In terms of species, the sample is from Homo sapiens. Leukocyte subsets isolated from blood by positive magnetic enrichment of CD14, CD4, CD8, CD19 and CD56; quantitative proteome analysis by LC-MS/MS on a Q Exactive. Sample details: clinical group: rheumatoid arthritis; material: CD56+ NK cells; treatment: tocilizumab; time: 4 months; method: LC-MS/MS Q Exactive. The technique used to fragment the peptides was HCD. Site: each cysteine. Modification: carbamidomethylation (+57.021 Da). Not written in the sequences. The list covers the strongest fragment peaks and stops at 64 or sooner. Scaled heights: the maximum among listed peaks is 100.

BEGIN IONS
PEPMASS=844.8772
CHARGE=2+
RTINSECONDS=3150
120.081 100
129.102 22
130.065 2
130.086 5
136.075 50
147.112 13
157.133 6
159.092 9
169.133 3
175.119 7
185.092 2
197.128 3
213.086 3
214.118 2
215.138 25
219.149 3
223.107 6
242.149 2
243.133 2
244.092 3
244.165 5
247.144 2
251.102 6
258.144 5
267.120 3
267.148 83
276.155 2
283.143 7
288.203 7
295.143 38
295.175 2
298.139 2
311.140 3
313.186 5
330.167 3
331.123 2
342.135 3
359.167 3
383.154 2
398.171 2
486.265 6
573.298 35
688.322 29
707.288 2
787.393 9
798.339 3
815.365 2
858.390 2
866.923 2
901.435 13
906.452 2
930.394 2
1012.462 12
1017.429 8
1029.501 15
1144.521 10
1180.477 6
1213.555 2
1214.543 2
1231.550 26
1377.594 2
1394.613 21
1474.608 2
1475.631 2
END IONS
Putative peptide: FFYSDQNVDSRDPV
How sure: secure
Close rivals: none found
Calculated mass: 1687.7478 Da
Error: -4.7 ppm
Bond coverage: 11 of 13
Measured neutral mass: 1687.740 Da
Residues the ladder does not order: P13-V14
Annotated peaks:
  120.081 F immonium
  136.075 Y immonium
  185.092 internal DP-CO
  197.128 y2-H2O
  213.086 internal DP
  214.118 internal NV
  215.138 y2
  223.107 internal YS-CO
  244.092 internal DQ
  251.102 internal YS
  267.148 a2
  283.143 internal FY-CO
  295.143 b2
  311.140 internal FY
  330.167 y3
  331.123 internal SDQ
  359.167 internal DSR
  398.171 internal FYS
  486.265 y4
  573.298 y5
  688.322 y6
  787.393 y7
  901.435 y8
  1012.462 y9-NH3
  1029.501 y9
  1144.521 y10
  1231.550 y11
  1377.594 y12-NH3
  1394.613 y12
  1474.608 b12